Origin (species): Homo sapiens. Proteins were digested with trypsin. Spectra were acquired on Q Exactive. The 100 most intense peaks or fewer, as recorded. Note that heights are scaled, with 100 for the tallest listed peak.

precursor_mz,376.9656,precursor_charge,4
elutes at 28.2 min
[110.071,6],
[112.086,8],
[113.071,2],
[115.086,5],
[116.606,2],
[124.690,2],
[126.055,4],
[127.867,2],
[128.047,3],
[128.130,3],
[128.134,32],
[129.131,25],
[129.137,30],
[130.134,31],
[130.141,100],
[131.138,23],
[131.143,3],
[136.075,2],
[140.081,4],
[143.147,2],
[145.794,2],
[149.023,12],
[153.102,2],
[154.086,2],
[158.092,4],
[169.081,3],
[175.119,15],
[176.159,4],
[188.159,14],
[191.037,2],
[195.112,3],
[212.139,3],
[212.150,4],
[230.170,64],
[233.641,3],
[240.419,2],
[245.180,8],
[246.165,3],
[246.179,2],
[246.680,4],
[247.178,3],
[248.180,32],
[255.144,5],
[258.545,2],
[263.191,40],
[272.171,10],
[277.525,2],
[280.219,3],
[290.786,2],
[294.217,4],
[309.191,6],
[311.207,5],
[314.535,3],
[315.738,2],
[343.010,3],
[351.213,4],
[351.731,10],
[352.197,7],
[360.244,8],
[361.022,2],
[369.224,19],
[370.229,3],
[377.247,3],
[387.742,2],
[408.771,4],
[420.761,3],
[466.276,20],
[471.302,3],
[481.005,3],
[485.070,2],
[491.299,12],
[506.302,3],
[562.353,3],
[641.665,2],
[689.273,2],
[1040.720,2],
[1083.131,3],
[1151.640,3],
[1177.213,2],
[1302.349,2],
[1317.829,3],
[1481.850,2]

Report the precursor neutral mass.
The expression (m/z − 1.00728) × 4 evaluates to 1503.833 Da.

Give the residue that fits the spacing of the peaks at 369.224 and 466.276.
For a gap of 97.052, the match is proline (P), with residue mass 97.053.

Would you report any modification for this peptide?
Yes. What should be reported: a TMT 6/10/11-plex tag on the N-terminus, a TMT 6/10/11-plex tag on K1 and phosphorylation on T4.

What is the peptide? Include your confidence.
1) [+229.1629]-K[+229.1629]DRT[+79.9663]PPPR (99%)

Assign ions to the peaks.
imm(R-NH3) at 112.086, reporter ion at 128.130, reporter ion at 128.134, reporter ion at 129.131, reporter ion at 129.137, reporter ion at 130.134, reporter ion at 130.141, reporter ion at 131.138, reporter ion at 131.143, y1-NH3 at 158.092, y1 at 175.119, tag ion at 230.170, y4(2+) at 233.641, y2-NH3 at 255.144, y2 at 272.171, b1(2+) at 294.217, y3-H2O at 351.213, b2(2+) at 351.731, y3-NH3 at 352.197, y3 at 369.224, y3 M+1 at 370.229, y4 at 466.276, b4-H3PO4(2+) at 471.302

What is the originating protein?
Putative ribosomal protein eS26-like (RPS26P11, Q5JNZ5), residues 93 to 100; it is shared, with other genes numbering 1.

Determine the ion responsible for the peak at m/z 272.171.
mz=272.171; ion=y2; description=the last 2 residues (PR), charge 1+